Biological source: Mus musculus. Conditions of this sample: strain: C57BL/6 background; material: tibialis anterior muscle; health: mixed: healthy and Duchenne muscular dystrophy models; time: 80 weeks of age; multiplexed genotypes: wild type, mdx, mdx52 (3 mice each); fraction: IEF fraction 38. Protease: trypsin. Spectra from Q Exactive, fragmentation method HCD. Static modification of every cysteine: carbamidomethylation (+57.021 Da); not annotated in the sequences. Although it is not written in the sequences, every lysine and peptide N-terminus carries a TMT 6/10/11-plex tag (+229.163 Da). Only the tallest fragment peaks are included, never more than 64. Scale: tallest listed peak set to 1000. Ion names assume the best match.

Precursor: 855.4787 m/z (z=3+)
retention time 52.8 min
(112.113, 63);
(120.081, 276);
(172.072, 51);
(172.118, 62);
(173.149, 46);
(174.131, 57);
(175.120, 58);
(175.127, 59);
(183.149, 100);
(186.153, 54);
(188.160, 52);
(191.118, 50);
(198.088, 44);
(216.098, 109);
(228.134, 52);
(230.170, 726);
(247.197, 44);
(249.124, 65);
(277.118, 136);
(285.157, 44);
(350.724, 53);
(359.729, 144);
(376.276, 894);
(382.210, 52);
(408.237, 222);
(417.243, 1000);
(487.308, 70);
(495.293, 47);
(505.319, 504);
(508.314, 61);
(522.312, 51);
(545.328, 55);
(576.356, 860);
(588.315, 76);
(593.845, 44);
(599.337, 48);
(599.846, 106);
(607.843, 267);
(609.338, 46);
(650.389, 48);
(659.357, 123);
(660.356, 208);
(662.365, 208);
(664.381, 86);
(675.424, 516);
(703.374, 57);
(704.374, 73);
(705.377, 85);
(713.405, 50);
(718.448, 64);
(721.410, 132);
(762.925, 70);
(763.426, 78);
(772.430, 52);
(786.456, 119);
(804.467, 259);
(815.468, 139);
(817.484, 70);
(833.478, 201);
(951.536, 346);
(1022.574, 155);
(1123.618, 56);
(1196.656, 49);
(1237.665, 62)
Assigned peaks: -
Call: no reliable match
Observed mass: 2563.414 Da